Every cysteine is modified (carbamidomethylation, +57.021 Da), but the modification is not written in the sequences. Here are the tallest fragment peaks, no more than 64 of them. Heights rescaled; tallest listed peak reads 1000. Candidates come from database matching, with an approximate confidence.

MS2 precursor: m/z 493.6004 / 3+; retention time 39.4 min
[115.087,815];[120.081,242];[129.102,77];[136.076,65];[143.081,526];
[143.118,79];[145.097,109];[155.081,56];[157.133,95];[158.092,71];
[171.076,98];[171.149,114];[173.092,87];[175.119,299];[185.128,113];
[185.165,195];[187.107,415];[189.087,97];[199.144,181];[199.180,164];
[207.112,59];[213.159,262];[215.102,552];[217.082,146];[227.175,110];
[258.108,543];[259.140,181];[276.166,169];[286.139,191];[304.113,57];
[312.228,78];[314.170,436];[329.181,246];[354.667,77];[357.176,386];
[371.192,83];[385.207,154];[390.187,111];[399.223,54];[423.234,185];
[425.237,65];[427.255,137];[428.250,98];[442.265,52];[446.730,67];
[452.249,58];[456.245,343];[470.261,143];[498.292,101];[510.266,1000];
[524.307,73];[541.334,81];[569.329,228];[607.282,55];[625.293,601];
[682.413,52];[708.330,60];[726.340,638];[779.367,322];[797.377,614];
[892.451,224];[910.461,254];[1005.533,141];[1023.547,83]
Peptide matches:
  AADVVIIATDSFTR [99%]
PTMs: none; Monoisotopic mass: 1477.7777 Da; Precursor mass error: +1.2 ppm; Cleavages seen: 12 of 13; Organism: Tepidimicrobium xylanilyticum; Observed mass: 1477.779 Da; Order not shown by the fragments: none
Marked peaks: a2 = 115.087, immonium F = 120.081, b2 = 143.081, internal-AT-CO = 145.097, internal-AT-H2O = 155.081, internal-IA-CO = 157.133, y1-NH3 = 158.092, internal-VV-CO = 171.149, internal-AT = 173.092, y1 = 175.119, internal-IA = 185.128, internal-VI-CO = 185.165, internal-DV-CO = 187.107, internal-TD-CO = 189.087, internal-VV = 199.144, internal-II-CO = 199.180, internal-VI = 213.159, internal-DV = 215.102, internal-TD = 217.082, internal-II = 227.175, b3 = 258.108, y2-NH3 = 259.140, y2 = 276.166, internal-ADV = 286.139, internal-TDS = 304.113, internal-VVI = 312.228, internal-DVV = 314.170, a4 = 329.181, y6-H2O²⁺ = 354.667, b4 = 357.176, internal-ADVV = 385.207, y7-H2O²⁺ = 390.187, y3 = 423.234, internal-DVVI = 427.255, a5 = 428.250, y8-H2O²⁺ = 446.730, b5 = 456.245, y4 = 510.266, a6 = 541.334, b6 = 569.329, y5-H2O = 607.282, y5 = 625.293, b7 = 682.413, y6-H2O = 708.330, y6 = 726.340, y7-H2O = 779.367, y7 = 797.377, y8-H2O = 892.451, y8 = 910.461, y9-H2O = 1005.533, y9 = 1023.547

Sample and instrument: Experimental condition: organism: SEM1b microbial consortium (Ruminiclostridium thermocellum, Coprothermobacter proteolyticus, Methanothermobacter thermautotrophicus and others); material: cells from culture; medium: spruce cellulose medium; time: 13 h. The protease here was trypsin. The spectra come from Q Exactive, and fragmentation was by HCD.